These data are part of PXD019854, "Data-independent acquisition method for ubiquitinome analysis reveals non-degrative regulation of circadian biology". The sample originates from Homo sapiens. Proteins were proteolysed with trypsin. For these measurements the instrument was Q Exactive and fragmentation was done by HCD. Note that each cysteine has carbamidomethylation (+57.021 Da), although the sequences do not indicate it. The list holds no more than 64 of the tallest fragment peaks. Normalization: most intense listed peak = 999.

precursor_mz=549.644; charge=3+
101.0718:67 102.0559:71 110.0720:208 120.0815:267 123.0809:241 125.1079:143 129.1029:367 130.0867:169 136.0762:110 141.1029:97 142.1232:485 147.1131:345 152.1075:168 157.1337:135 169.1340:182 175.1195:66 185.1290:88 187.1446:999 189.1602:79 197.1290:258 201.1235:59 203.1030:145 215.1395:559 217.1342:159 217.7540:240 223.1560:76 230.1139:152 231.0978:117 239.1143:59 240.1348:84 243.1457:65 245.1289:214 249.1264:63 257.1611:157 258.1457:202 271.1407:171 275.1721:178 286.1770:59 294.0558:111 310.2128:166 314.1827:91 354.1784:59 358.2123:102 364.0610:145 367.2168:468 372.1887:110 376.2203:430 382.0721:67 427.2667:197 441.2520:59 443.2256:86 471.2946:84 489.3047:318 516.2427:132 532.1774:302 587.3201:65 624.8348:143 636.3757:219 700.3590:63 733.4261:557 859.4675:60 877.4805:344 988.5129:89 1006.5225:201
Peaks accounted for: 147.1131 y1 +K | 275.1721 y2 +Q | 376.2203 y3 +T | 489.3047 y4 +L | 636.3757 y5 +F | 733.4261 y6 +P | 367.2168 y6++ | 877.4805 y8 +GS | 1006.5225 y9 +E | 624.8348 y10++ +K[+114.0429] | 215.1395 b2 +LT | 129.1029 y1-H2O | 130.0867 y1-NH3 | 257.1611 y2-H2O | 258.1457 y2-NH3 | 358.2123 y3-H2O | 471.2946 y4-H2O | 859.4675 y8-H2O | 988.5129 y9-H2O | 197.1290 b2-H2O | 310.2128 b3-H2O | 187.1446 a2 | 157.1337 internal-LA-CO | 185.1290 internal-LA | 217.1342 internal-PF-CO | 230.1139 internal-TQ | 245.1289 internal-PF | 286.1770 internal-TLA | 314.1827 internal-AK[+114.0429] | 354.1784 internal-K[+114.0429]E-H2O | 372.1887 internal-K[+114.0429]E | 427.2667 internal-LAK[+114.0429] | 443.2256 internal-AK[+114.0429]E | 516.2427 internal-K[+114.0429]EGS | 587.3201 internal-PFLTQ | 101.0718 immonium Q | 102.0559 immonium E | 120.0815 immonium F
Suggested sequence: LTLAK[+114.0429]EGSPFLTQK [firm, 99%]
Modified residues: a diglycine remnant of ubiquitin on K5; Elemental formula: C74H123N19O23; Calculated mass: 1645.9039 Da; Share of listed intensity explained: 70%; From protein: F-box/LRR-repeat protein 6 (FBXL6, Q8N531)